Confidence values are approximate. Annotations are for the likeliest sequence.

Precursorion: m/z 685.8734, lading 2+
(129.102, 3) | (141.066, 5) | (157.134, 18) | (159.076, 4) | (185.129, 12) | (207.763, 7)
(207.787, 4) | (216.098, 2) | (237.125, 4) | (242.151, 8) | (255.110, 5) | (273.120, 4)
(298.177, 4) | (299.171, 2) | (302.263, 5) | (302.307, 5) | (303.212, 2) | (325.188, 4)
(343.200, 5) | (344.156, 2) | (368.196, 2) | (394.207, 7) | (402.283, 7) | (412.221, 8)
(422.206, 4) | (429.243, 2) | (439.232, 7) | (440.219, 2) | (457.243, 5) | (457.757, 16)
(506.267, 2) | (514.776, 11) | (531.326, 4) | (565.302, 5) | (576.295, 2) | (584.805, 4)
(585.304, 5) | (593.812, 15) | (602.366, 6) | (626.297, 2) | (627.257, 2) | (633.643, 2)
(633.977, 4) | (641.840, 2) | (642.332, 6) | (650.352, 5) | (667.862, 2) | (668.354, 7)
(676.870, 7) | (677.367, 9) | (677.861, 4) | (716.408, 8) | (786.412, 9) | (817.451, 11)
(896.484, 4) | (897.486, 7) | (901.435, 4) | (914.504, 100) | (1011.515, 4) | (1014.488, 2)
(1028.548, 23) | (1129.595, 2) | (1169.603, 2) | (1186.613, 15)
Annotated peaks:
y2 +RK 303.21
y3 +V 402.28
y4 +E 531.33
y5 +A 602.37
y6 +N 716.41
y7 +T 817.45
y8 +P 914.50
y8++ 457.76
y9 +N 1028.55
y9++ 514.78
y10 +T 1129.60
y10++ 565.30
y11 +G 1186.61
y11++ 593.81
y12++ +L 650.35
b2 +AL 185.13
b3 +G 242.15
b4 +T 343.20
b5 +N 457.24
y1-H2O 129.10
y8-H2O 896.48
y8-NH3 897.49
y9-NH3 1011.52
y9-NH3++ 506.27
y11-NH3 1169.60
y11-H2O++ 584.81
y11-NH3++ 585.30
y12-NH3++ 641.84
b4-H2O 325.19
b5-H2O 439.23
b5-NH3 440.22
a2 157.13
a5 429.24
precursor-H2O++ 676.87
precursor-NH3++ 677.37
int GT-H2O 141.07
int GT 159.08
int TN 216.10
int GTN-H2O 255.11
int GTN 273.12
ID: ALGTNPTNAEVRK
Conf.: almost certain
Formula: C57H99N19O20 | Precursor mass error: +0.6 ppm | Cleavages seen: 11 of 12 | Protein match: Myosin light chain 1/3, skeletal muscle isoform (MYL1, P05976) | Protein positions: 81-93 | Protein's organism: Homo sapiens | Observed mass: 1369.732 Da | Order taken from the database: R12-K13

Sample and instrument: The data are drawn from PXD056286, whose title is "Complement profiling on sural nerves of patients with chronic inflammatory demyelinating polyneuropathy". Origin (species): Homo sapiens. Recorded for this sample: material: sural nerve. Protease used: trypsin. Spectra were acquired by HCD fragmentation; the instrument was Q Exactive HF.